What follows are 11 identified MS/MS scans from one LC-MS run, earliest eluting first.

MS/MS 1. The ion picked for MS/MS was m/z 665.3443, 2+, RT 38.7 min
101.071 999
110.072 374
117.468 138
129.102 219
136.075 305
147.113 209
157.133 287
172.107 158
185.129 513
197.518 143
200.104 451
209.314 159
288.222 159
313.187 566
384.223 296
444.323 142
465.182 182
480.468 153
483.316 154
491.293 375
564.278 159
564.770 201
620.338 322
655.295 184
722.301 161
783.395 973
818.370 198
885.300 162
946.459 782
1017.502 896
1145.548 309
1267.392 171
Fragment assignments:
m/z 101.071: immonium Q
m/z 783.395: y6
m/z 1017.502: y8
m/z 946.459: y7
m/z 313.187: b3
m/z 185.129: b2
m/z 200.104: internal AQ
m/z 491.293: y4
m/z 620.338: y5
m/z 1145.548: y9
m/z 136.075: immonium Y
m/z 384.223: b4
m/z 157.133: a2
m/z 129.102: y1-H2O
m/z 147.113: y1
m/z 564.770: y9-NH3^2+
m/z 564.278: y9-H2O^2+
m/z 172.107: internal AQ-CO
Peptide: LAQAYYESTRK (99%)
Formula: C59H92N16O19 | Precursor mass error: +1.2 ppm | Backbone bonds with an ion: 7 of 10 | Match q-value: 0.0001 | Protein match: Filaggrin (FLG, P20930) | Position in protein: 81-91 | Taxon: Homo sapiens

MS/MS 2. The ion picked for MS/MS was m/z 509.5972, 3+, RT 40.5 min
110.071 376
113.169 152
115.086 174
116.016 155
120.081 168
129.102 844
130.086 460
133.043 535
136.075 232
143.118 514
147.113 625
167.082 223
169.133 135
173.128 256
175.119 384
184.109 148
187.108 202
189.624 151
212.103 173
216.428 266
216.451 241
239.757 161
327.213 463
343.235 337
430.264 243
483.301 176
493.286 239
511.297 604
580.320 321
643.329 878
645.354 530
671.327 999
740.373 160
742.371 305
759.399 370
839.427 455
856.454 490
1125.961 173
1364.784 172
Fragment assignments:
m/z 671.327: b6
m/z 643.329: a6
m/z 129.102: y1-H2O
m/z 147.113: y1
m/z 511.297: b5
m/z 133.043: immonium C(cam)
m/z 645.354: y6
m/z 143.118: a2
m/z 856.454: y8
m/z 327.213: b3
m/z 130.086: y1-NH3
m/z 839.427: y8-NH3
m/z 759.399: y7
m/z 343.235: y3
m/z 742.371: y7-NH3
m/z 430.264: y4
m/z 493.286: b5-H2O
m/z 483.301: a5
m/z 212.103: internal PN
m/z 184.109: internal PN-CO
Peptide: GLRPSC[Carbamidomethyl]PNSQSPVK (99%)
Formula: C63H107N21O21S | Precursor mass error: +1.7 ppm | Backbone bonds with an ion: 8 of 13 | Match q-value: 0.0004 | Protein match: von Willebrand factor (VWF, P04275) | Position in protein: 1922-1935 | Taxon: Homo sapiens

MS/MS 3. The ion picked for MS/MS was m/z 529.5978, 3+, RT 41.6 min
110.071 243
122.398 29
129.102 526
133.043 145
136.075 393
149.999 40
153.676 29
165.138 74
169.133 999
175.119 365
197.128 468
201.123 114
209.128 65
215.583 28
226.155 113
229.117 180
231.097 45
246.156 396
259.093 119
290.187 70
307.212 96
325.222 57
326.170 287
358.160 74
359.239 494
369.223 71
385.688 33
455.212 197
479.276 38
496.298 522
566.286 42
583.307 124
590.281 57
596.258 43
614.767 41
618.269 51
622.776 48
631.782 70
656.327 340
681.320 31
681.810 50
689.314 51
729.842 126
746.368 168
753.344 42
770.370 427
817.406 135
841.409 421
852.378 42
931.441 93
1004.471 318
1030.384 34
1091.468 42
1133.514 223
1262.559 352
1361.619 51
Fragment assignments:
m/z 169.133: internal PV-CO
m/z 496.298: y4
m/z 359.239: y3
m/z 197.128: internal PV
m/z 770.370: y6
m/z 841.409: y7
m/z 246.156: y2
m/z 136.075: immonium Y
m/z 175.119: y1
m/z 1262.559: y10
m/z 656.327: y5
m/z 1004.471: y8
m/z 326.170: internal PVE
m/z 110.071: immonium H
m/z 1133.514: y9
m/z 455.212: internal PVEE
m/z 229.117: internal VE
m/z 746.368: b6
m/z 133.043: immonium C(cam)
m/z 817.406: b7
m/z 729.842: y12^2+
m/z 583.307: b5
m/z 259.093: internal EE
m/z 201.123: internal VE-CO
m/z 226.155: b2
m/z 307.212: b3-H2O
m/z 931.441: b8
m/z 358.160: internal VEE
m/z 631.782: y10^2+
m/z 209.128: b2-NH3
m/z 325.222: b3
m/z 1361.619: y11
m/z 689.314: internal PVEEYA
m/z 622.776: y10-H2O^2+
m/z 231.097: internal EE-CO
m/z 1091.468: b9
m/z 753.344: y6-NH3
m/z 566.286: b5-NH3
m/z 614.767: b10^2+
m/z 479.276: y4-NH3
m/z 385.688: y6^2+
m/z 681.320: y11^2+
Peptide: KPVEEYANC[Carbamidomethyl]HLAR (99%)
Formula: C68H107N21O21S | Precursor mass error: +2.8 ppm | Backbone bonds with an ion: 12 of 12 | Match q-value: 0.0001 | Protein match: Serotransferrin (TF, P02787) | Position in protein: 588-600 | Taxon: Homo sapiens

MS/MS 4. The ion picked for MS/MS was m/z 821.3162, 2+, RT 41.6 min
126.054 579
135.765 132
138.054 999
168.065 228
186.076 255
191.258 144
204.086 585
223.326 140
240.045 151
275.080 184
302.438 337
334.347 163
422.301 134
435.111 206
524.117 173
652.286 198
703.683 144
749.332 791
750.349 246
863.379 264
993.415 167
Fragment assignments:
m/z 749.332: y6
m/z 863.379: y7
m/z 435.111: b3
m/z 652.286: y5
m/z 275.080: b2
Peptide: NC[Carbamidomethyl]C[Carbamidomethyl]NTENPPGC[Carbamidomethyl]YR (90%)
Formula: C63H96N22O24S3 | Precursor mass error: +3.0 ppm | Backbone bonds with an ion: 5 of 12 | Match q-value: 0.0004 | Protein match: Afamin (AFM, P43652) | Position in protein: 383-395 | Taxon: Homo sapiens

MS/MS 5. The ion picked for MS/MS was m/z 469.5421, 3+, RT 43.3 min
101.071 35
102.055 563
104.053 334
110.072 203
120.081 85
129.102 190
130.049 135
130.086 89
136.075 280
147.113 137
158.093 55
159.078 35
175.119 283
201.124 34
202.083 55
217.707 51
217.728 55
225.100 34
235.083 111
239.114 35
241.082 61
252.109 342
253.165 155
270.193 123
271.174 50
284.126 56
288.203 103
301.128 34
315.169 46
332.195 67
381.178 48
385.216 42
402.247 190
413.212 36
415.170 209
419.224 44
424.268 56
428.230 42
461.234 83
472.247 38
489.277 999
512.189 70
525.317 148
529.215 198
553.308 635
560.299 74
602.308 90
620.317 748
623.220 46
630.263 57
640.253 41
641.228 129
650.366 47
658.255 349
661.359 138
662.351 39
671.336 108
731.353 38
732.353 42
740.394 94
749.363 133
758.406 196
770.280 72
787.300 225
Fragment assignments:
m/z 489.277: y4
m/z 620.317: y5
m/z 102.055: immonium E
m/z 658.255: b5
m/z 252.109: b2
m/z 104.053: immonium M
m/z 175.119: y1
m/z 136.075: immonium Y
m/z 787.300: b6
m/z 415.170: b3
m/z 110.072: immonium H
m/z 529.215: b4
m/z 402.247: y3
m/z 749.363: y6
m/z 641.228: b5-NH3
m/z 270.193: y2-H2O
m/z 235.083: b2-NH3
m/z 288.203: y2
m/z 602.308: y5-H2O
m/z 770.280: b6-NH3
m/z 512.189: b4-NH3
m/z 630.263: a5
m/z 202.083: internal SN
m/z 158.093: y1-NH3
m/z 271.174: y2-NH3
m/z 385.216: y3-NH3
m/z 640.253: b5-H2O
m/z 731.353: y6-H2O
m/z 472.247: y4-NH3
m/z 301.128: internal HY
Peptide: NHYNEEMSNLR (99%)
Formula: C57H87N19O21S | Precursor mass error: +0.0 ppm | Backbone bonds with an ion: 9 of 10 | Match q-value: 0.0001 | Protein match: Desmoplakin (DSP, P15924) | Position in protein: 1197-1207 | Taxon: Homo sapiens

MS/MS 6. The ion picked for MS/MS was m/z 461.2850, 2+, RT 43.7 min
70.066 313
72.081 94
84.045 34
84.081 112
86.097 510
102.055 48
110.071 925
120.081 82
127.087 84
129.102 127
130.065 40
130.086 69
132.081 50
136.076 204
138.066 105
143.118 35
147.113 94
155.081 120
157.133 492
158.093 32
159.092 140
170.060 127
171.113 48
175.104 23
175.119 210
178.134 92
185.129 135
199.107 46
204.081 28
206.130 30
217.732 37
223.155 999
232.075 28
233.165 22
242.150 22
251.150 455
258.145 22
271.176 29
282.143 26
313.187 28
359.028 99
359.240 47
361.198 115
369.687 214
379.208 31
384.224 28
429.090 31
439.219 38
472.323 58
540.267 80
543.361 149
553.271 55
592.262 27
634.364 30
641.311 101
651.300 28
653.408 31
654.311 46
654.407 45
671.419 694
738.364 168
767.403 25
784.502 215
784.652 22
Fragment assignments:
m/z 223.155: a2
m/z 110.071: immonium H
m/z 671.419: y6
m/z 86.097: immonium L/I
m/z 157.133: internal AL-CO
m/z 251.150: b2
m/z 784.502: y7
m/z 175.119: y1
m/z 543.361: y5
m/z 185.129: internal AL
m/z 361.198: b3-H2O
m/z 472.323: y4
m/z 359.240: y3
m/z 84.045: immonium Q-NH3
m/z 158.093: y1-NH3
m/z 379.208: b3
m/z 634.364: b6
m/z 271.176: y2-NH3
m/z 313.187: internal IQA
m/z 384.224: internal QALA
m/z 242.150: internal IQ
Peptide: HIQALAIR (99%)
Formula: C41H72N14O10 | Precursor mass error: -0.1 ppm | Backbone bonds with an ion: 7 of 7 | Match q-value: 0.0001 | Protein match: Insulin-degrading enzyme (IDE, P14735) | Position in protein: 885-892 | Taxon: Homo sapiens

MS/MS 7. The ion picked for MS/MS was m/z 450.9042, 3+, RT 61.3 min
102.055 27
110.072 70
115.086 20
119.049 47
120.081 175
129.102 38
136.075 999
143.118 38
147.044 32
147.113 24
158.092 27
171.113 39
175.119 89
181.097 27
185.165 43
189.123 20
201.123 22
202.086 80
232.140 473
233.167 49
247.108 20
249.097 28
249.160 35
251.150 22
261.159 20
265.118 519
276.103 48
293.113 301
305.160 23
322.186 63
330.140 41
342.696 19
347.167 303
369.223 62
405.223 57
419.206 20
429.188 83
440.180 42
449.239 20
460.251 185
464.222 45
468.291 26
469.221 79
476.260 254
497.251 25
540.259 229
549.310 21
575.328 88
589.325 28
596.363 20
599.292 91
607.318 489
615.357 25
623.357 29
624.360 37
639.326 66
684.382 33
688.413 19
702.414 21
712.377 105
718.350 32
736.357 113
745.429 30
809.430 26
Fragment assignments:
m/z 136.075: immonium Y
m/z 476.260: y4-CH4SO
m/z 540.259: y4
m/z 120.081: immonium F
m/z 712.377: b6
m/z 599.292: b5
m/z 175.119: y1
m/z 575.328: y5-CH4SO
m/z 429.188: b3
m/z 469.221: y3
m/z 110.072: immonium H
m/z 639.326: y5
m/z 322.186: y2
m/z 405.223: y7^2+
m/z 684.382: a6
m/z 745.429: y7-CH4SO
m/z 158.092: y1-NH3
m/z 809.430: y7
m/z 305.160: y2-NH3
m/z 688.413: y6-CH4SO
Peptide: YQHIGLVAM[Oxidation]FR (99%)
Formula: C62H95N17O15S | Precursor mass error: -0.5 ppm | Backbone bonds with an ion: 8 of 10 | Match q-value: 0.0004 | Protein match: Integrin alpha-M (ITGAM, P11215) | Position in protein: 426-436 | Taxon: Homo sapiens

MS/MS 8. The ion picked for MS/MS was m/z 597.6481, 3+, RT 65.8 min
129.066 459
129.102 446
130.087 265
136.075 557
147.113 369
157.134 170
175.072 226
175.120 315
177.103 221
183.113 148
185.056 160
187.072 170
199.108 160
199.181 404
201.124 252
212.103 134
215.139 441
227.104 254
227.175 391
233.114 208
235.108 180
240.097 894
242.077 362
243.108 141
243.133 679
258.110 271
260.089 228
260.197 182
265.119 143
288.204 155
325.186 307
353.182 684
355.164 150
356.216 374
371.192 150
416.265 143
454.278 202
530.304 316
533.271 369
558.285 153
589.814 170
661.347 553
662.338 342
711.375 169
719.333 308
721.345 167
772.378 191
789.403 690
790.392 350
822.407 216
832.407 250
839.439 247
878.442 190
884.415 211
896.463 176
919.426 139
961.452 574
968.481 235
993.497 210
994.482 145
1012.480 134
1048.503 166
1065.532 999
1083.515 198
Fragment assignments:
m/z 1065.532: y9
m/z 240.097: b2-H2O
m/z 353.182: b3-H2O
m/z 129.102: y1-H2O
m/z 356.216: internal LLE
m/z 147.113: y1
m/z 533.271: y9^2+
m/z 258.110: b2
m/z 130.087: y1-NH3
m/z 839.439: y7
m/z 968.481: y8
m/z 822.407: y7-NH3
m/z 454.278: y4
m/z 260.197: y2
m/z 589.814: y10^2+
m/z 711.375: y6
m/z 1048.503: y9-NH3
m/z 371.192: b3
m/z 355.164: internal PEQ
Peptide: EQLLELPEQQEGHLK (99%)
Formula: C78H127N21O27 | Precursor mass error: +0.8 ppm | Backbone bonds with an ion: 10 of 14 | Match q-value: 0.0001 | Protein match: Involucrin (IVL, P07476) | Position in protein: 150-164 | Taxon: Homo sapiens
Likely co-fragmented peptide: DSGFQMNQLR [z=2] - y1 175.120, b3 260.089, y2 288.204, y3 416.265, y4 530.304, y5 661.347, y6 789.403, y8 993.497

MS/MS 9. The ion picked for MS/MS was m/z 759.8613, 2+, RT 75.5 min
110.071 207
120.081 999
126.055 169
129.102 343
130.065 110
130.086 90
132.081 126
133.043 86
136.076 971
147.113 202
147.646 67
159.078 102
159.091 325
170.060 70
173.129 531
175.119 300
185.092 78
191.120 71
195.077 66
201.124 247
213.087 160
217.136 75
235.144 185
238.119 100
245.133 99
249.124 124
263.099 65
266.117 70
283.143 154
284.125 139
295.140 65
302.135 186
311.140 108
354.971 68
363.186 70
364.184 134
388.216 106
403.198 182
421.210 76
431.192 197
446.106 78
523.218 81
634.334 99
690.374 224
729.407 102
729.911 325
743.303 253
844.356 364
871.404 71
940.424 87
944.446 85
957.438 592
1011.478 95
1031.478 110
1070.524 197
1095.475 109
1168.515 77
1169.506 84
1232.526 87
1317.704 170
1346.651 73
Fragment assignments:
m/z 120.081: immonium F
m/z 136.076: immonium Y
m/z 957.438: y8
m/z 844.356: y7
m/z 129.102: y1-H2O
m/z 743.303: y6
m/z 147.113: y1
m/z 431.192: b4-H2O
m/z 1070.524: y9
m/z 302.135: b3
m/z 213.087: b2-H2O
m/z 284.125: b3-H2O
m/z 159.078: internal TG
m/z 130.086: y1-NH3
m/z 133.043: immonium C(cam)
m/z 523.218: y4
m/z 363.186: y3
Peptide: ETAFILTGYC[Carbamidomethyl]TDK (99%)
Formula: C67H103N15O23S | Precursor mass error: +0.6 ppm | Backbone bonds with an ion: 8 of 12 | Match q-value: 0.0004 | Protein match: Dopamine beta-hydroxylase (DBH, P09172) | Position in protein: 381-393 | Taxon: Homo sapiens

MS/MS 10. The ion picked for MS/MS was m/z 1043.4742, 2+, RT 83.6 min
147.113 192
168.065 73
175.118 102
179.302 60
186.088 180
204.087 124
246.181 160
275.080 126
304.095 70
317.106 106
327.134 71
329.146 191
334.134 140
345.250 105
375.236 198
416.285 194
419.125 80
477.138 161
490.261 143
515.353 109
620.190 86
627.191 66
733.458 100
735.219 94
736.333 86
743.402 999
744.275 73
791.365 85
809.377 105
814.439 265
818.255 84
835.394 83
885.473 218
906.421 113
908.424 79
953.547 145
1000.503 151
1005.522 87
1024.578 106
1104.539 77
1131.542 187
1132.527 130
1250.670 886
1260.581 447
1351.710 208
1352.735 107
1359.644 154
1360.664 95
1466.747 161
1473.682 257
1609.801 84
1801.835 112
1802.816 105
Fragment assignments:
m/z 416.285: y4
m/z 147.113: y1
m/z 477.138: b4
m/z 246.181: y2
m/z 317.106: b3
m/z 345.250: y3
m/z 1609.801: y15
Peptide: SDNC[Carbamidomethyl]EDTPEAGYFAIAVVK (90%)
Formula: C90H136N22O33S | Precursor mass error: -1.1 ppm | Backbone bonds with an ion: 6 of 18 | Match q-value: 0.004 | Protein match: Serotransferrin (TF, P02787) | Position in protein: 434-452 | Taxon: Homo sapiens
Likely co-fragmented peptide: GQVGGDVNVEMDAAPGVDLSR [z=2] - y1 175.118, b2 186.088, y3 375.236, y4 490.261, y7 743.402, y8 814.439, y9 885.473, y10 1000.503, y11 1131.542, y12 1260.581, y13 1359.644, y18 1801.835

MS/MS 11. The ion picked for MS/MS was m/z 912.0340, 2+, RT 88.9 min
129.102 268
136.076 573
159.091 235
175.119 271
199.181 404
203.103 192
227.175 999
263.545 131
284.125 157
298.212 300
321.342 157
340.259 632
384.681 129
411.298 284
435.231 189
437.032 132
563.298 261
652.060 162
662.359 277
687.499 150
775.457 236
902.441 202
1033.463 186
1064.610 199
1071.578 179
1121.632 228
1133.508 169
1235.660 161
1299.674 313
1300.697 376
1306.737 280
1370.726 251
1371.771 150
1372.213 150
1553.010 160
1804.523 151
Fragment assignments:
m/z 227.175: b2
m/z 340.259: b3
m/z 199.181: a2
m/z 1299.674: y12
m/z 298.212: internal ILA
m/z 411.298: internal IILA
m/z 662.359: y5
m/z 175.119: y1
m/z 563.298: y4
m/z 1370.726: y13
m/z 775.457: y6
m/z 435.231: y3
m/z 1071.578: y9
Peptide: LIILANGGPQALVQIM[Oxidation]R (99%)
Formula: C81H143N23O22S | Precursor mass error: +2.0 ppm | Backbone bonds with an ion: 10 of 16 | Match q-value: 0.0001 | Protein match: Junction plakoglobin (JUP, P14923) | Position in protein: 304-320 | Taxon: Homo sapiens

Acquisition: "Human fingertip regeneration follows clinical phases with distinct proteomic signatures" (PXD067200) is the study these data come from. Source species: Homo sapiens. Human fingertip amputations were treated with a silicone finger cap with a reservoir from which wound fluid was collected at regular intervals during regeneration. Wound fluid proteomes were profiled by gel-based LC-MS/MS to characterize four clinically defined regeneration phases (coagulation, hypergranulation, proliferation, epithelialization). Each wound fluid sample was separated on a gel and cut into several regions that were measured separately. The digestion used trypsin. Mass spectrometer: Q Exactive HF.